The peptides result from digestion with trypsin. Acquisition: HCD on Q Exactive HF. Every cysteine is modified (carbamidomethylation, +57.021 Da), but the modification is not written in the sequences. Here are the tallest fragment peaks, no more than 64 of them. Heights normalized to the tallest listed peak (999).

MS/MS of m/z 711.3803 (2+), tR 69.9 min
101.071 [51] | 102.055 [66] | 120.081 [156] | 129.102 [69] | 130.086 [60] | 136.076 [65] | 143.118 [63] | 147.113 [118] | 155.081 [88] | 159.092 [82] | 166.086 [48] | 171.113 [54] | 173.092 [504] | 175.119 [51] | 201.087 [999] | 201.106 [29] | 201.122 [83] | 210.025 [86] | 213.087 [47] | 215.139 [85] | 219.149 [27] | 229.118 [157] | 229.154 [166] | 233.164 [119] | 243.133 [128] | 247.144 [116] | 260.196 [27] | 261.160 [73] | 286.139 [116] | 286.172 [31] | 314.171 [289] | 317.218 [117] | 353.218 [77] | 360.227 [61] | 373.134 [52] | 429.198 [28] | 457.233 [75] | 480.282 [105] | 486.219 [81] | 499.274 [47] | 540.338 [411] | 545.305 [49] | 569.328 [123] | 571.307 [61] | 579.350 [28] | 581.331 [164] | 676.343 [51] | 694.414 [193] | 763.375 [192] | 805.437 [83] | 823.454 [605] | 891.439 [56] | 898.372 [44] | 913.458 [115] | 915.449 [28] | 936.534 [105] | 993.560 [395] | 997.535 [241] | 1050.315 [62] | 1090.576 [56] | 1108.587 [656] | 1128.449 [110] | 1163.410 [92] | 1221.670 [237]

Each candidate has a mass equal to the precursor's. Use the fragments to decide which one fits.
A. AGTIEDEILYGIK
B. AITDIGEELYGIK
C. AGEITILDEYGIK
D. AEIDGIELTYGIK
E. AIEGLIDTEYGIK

The answer is D. The matched b and y ions number 4 for A, 6 for B, 4 for C, 15 for D and 6 for E.

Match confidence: 0.99
Labelled peaks:
102.055  imm E
129.102  y(1)-H2O
130.086  y(1)-NH3
136.076  imm Y
143.118  GI-CO internal
147.113  y(1)
171.113  GI internal
173.092  a(2)
201.087  b(2)
201.122  ID-CO internal
215.139  LT internal
229.118  ID internal
243.133  EI internal
260.196  y(2)
286.139  IDG internal
286.172  a(3)
314.171  b(3)
317.218  y(3)
429.198  b(4)
480.282  y(4)
486.219  b(5)
581.331  y(5)
694.414  y(6)
805.437  y(7)-H2O
823.454  y(7)
936.534  y(8)
993.560  y(9)
1090.576  y(10)-H2O
1108.587  y(10)
1221.670  y(11)